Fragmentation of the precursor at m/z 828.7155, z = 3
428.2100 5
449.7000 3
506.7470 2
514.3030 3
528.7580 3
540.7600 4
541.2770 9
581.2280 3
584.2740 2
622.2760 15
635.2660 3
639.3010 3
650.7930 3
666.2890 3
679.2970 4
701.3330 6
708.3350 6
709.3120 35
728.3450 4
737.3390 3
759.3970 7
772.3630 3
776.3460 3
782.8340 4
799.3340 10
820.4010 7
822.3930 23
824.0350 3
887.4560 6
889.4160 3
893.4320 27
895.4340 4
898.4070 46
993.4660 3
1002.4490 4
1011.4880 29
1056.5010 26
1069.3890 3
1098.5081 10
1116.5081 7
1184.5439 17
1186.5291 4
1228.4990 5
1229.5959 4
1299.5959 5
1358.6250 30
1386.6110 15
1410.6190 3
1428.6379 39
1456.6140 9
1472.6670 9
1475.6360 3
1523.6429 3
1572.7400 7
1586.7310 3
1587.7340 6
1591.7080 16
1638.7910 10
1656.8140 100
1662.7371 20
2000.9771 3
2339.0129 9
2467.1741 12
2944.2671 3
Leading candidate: SHIVSDC[Carbamidomethyl]VISSDGAYALSSSWDK
Match probability: 99%
Could also be: nothing close
Molecular formula: C106H162N28O39S
Theoretical neutral mass: 2483.1275 Da
Mass error: -1.1 ppm
Intensity explained: 55%
Organism: Periconia digitata
Specificity: one end was not made by the enzyme
Peaks accounted for:
y5+: 622.28
y6+: 709.31
y7+: 822.39
y8+: 893.43
y9+: 1056.50
y9++: 528.76
y11+: 1184.54
y12+: 1299.60
y13+: 1386.61
y14++: 737.34
y15+: 1586.73
b6+: 639.30
b7+: 799.33
b8+: 898.41
b8++: 449.70
b9+: 1011.49
b10+: 1098.51
b12++: 650.79
b13++: 679.30
b14+: 1428.64
b15+: 1591.71
b16+: 1662.74
y14-NH3+: 1456.61
b9-H2O+: 993.47
b10-H2O++: 540.76
b11-H2O++: 584.27
b14-H2O+: 1410.62

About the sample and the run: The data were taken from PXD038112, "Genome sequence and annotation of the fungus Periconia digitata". The sample is from Periconia digitata. Recorded for this sample: strain: Y3 (CNCM I-4278); material: mycelium. Protease for the digest: trypsin. The spectra were recorded on timsTOF Pro.